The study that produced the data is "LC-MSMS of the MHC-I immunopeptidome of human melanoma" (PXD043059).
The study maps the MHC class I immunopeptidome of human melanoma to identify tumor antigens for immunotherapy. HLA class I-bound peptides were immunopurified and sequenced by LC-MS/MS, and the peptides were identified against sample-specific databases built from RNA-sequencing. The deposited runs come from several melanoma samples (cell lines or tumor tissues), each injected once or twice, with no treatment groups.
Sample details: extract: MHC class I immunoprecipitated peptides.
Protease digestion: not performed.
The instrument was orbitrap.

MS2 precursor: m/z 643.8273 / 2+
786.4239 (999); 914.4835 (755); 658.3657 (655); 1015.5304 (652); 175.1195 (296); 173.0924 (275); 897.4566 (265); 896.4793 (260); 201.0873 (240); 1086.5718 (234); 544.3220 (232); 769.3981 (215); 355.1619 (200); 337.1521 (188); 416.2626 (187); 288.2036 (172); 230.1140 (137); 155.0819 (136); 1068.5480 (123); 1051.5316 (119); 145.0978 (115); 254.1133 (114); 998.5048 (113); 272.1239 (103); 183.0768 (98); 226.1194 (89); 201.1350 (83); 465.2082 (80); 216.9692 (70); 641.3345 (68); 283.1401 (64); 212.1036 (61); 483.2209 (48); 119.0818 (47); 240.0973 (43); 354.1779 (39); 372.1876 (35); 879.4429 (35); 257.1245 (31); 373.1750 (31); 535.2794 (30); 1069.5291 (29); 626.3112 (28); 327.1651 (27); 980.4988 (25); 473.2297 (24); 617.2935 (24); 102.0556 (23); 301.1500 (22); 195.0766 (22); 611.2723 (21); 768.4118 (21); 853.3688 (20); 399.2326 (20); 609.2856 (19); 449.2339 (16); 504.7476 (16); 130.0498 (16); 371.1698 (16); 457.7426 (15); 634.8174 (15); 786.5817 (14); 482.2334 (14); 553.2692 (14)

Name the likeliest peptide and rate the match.
EAATQQNQQLR (confidence 0.99)

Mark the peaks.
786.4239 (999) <y6>; 914.4835 (755) <y7>; 658.3657 (655) <y5>; 1015.5304 (652) <y8>; 175.1195 (296) <y1>; 173.0924 (275) <a2>; 897.4566 (265) <y7-NH3>; 896.4793 (260) <unassigned>; 201.0873 (240) <b2>; 1086.5718 (234) <y9>; 544.3220 (232) <y4>; 769.3981 (215) <y6-NH3>; 355.1619 (200) <b4-H2O>; 337.1521 (188) <unassigned>; 416.2626 (187) <y3>; 288.2036 (172) <y2>; 230.1140 (137) <int. TQ>; 155.0819 (136) <unassigned>; 1068.5480 (123) <y9-H2O>; 1051.5316 (119) <unassigned>; 145.0978 (115) <unassigned>; 254.1133 (114) <b3-H2O>; 998.5048 (113) <y8-NH3>; 272.1239 (103) <b3>; 183.0768 (98) <b2-H2O>; 226.1194 (89) <unassigned>; 201.1350 (83) <unassigned>; 465.2082 (80) <unassigned>; 216.9692 (70) <unassigned>; 641.3345 (68) <y5-NH3>; 283.1401 (64) <int. ATQ-H2O>; 212.1036 (61) <int. TQ-H2O>; 483.2209 (48) <b5-H2O>; 119.0818 (47) <unassigned>; 240.0973 (43) <unassigned>; 354.1779 (39) <unassigned>; 372.1876 (35) <int. AATQ>; 879.4429 (35) <unassigned>; 257.1245 (31) <int. QQ>; 373.1750 (31) <b4>; 535.2794 (30) <y9-NH3²⁺>; 1069.5291 (29) <unassigned>; 626.3112 (28) <unassigned>; 327.1651 (27) <unassigned>; 980.4988 (25) <unassigned>; 473.2297 (24) <unassigned>; 617.2935 (24) <unassigned>; 102.0556 (23) <a1>; 301.1500 (22) <int. ATQ>; 195.0766 (22) <unassigned>; 611.2723 (21) <unassigned>; 768.4118 (21) <unassigned>; 853.3688 (20) <unassigned>; 399.2326 (20) <y3-NH3>; 609.2856 (19) <unassigned>; 449.2339 (16) <y7-NH3²⁺>; 504.7476 (16) <unassigned>; 130.0498 (16) <unassigned>; 371.1698 (16) <int. QQN>; 457.7426 (15) <y7²⁺>; 634.8174 (15) <prec-H2O²⁺>; 786.5817 (14) <unassigned>; 482.2334 (14) <unassigned>; 553.2692 (14) <unassigned>

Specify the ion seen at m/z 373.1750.
Assignment for m/z 373.1750: b4, i.e. the first 4 residues (EAAT), charge 1+.

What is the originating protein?
Golgin subfamily A member 2 (GOLGA2, Q08379), residues 676 to 686.

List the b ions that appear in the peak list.
b2, b3 and b4.